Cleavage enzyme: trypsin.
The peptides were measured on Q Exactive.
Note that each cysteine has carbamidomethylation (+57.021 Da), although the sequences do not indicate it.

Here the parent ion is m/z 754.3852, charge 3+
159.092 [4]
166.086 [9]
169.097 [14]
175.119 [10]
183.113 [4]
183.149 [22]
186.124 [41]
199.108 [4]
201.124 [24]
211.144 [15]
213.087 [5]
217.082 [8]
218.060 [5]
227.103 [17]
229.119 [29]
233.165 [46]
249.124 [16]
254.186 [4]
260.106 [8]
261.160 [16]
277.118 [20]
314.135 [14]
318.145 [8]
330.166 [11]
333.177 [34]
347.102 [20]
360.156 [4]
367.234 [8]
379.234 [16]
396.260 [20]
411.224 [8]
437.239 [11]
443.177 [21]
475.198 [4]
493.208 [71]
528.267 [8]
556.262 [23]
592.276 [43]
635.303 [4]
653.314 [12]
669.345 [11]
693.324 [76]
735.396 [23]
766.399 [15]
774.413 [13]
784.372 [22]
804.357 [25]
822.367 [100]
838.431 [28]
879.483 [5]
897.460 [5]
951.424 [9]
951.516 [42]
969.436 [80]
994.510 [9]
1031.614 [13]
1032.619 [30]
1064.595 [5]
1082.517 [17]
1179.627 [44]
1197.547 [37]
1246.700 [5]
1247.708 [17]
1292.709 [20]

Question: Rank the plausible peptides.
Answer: GKPLPESEIIDLFETVCGEK [high, 99%]

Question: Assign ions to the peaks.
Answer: 333.177 y3; 493.208 y4; 592.276 y5; 693.324 y6; 822.367 y7; 969.436 y8; 1082.517 y9; 1197.547 y10; 186.124 b2; 396.260 b4; 838.431 b8; 951.516 b9; 1064.595 b10; 1179.627 b11; 1292.709 b12; 475.198 y4-H2O; 804.357 y7-H2O; 951.424 y8-H2O; 169.097 b2-NH3; 379.234 b4-NH3; 183.113 internal TV-H2O; 183.149 internal PL-CO; 199.108 internal PE-CO; 201.124 internal TV; 211.144 internal PL; 217.082 internal ES; 218.060 internal CG; 227.103 internal PE; 229.119 internal ID; 233.165 internal LF-CO; 249.124 internal FE-CO; 260.106 internal VC; 261.160 internal LF; 277.118 internal FE; 314.135 internal PES; 330.166 internal SEI; 347.102 internal CGE; 437.239 internal PLPE; 443.177 internal PESE; 556.262 internal PESEI; 653.314 internal PLPESE; 669.345 internal PESEII

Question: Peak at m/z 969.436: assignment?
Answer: The ion observed at m/z 969.436 is y8. It represents the last 8 residues (FETVCGEK), charge 1+.

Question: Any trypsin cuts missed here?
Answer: It has none.

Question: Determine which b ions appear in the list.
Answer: b2, b4, b8, b9, b10, b11 and b12.